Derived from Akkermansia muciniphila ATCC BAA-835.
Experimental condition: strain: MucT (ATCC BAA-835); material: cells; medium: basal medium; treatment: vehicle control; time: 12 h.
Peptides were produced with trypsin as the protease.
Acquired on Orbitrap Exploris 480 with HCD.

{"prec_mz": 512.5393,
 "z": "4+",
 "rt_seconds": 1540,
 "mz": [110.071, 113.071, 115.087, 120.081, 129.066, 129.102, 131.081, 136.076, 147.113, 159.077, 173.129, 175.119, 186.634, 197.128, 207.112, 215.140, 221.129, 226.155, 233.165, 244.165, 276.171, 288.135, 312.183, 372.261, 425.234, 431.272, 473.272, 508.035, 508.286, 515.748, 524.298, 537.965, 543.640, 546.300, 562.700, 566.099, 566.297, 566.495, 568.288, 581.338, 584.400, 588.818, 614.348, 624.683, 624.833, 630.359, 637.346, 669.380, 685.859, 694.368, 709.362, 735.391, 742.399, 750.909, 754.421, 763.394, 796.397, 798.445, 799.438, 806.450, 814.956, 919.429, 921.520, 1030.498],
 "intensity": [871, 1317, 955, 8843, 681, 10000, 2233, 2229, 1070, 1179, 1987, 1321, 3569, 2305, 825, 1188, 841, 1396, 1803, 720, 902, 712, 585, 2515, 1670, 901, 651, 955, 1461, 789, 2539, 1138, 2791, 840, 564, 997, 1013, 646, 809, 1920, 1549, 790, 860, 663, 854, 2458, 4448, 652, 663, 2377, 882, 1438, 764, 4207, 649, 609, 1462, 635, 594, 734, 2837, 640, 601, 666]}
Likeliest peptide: GTFIKLNPEKRPGCFLAR (very high)
Calculated monoisotopic mass: 2046.1197 Da | Precursor mass error: +4.1 ppm | Share of listed intensity explained: 45% | Cleavages seen: 10 of 17 | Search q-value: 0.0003 | Protein match: Phosphoenolpyruvate carboxykinase [GTP] (pckG, B2URF0) | Position in protein: 45-62 | Species: Akkermansia muciniphila | Observed mass: 2046.128 Da
Interpreted peaks: {"immonium F": 120.081, "a2": 131.081, "b2": 159.077, "y1": 175.119, "b3-18": 288.135, "y11^3+": 425.234, "precursor-18^4+": 508.035, "precursor-17^4+": 508.286, "y9^2+": 524.298, "y14^3+": 543.640, "y15^3+": 581.338, "y10^2+": 588.818, "y16^3+": 630.359, "y11^2+": 637.346, "y12-17^2+": 685.859, "y12^2+": 694.368, "y13-17^2+": 742.399, "y13^2+": 750.909, "y7": 763.394, "y14-17^2+": 806.450, "y14^2+": 814.956}